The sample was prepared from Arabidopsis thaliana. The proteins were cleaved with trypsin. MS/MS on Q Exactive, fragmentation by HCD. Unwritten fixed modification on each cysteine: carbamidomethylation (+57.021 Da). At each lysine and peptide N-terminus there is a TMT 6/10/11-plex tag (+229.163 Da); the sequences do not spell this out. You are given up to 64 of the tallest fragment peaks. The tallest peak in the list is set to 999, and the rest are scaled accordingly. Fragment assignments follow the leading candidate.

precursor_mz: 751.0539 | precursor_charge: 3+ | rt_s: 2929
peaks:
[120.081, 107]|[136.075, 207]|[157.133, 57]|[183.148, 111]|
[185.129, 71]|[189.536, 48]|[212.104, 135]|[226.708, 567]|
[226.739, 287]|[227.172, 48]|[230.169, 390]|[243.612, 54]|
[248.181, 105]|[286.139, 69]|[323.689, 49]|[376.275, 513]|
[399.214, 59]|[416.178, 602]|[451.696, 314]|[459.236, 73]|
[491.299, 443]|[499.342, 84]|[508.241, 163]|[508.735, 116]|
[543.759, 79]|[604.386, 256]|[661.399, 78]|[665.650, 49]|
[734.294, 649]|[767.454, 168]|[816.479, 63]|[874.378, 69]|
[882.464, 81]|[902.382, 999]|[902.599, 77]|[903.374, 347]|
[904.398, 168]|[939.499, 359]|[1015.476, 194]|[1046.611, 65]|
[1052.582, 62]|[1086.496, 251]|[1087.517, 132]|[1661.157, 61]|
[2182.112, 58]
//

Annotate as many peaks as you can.
- 136.08: imm(Y)
- 157.13: int(AL-28)
- 185.13: int(AL)
- 227.17: int(LL)
- 230.17: whole tag
- 286.14: int(LGD)
- 376.28: y1
- 459.24: b2
- 491.30: y2
- 604.39: y3
- 734.29: b4
- 767.45: y4
- 874.38: a6
- 882.46: y5
- 902.38: b6
- 903.37: b6+i
- 939.50: y6
- 1015.48: b7
- 1052.58: y7
- 1086.50: b8
- 1087.52: b8+i

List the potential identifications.
NDCDPALALLGDYIDK
Chance of being right: 90%
Runners-up: n/a

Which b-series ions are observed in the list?
b2, b4, b6, b7 and b8.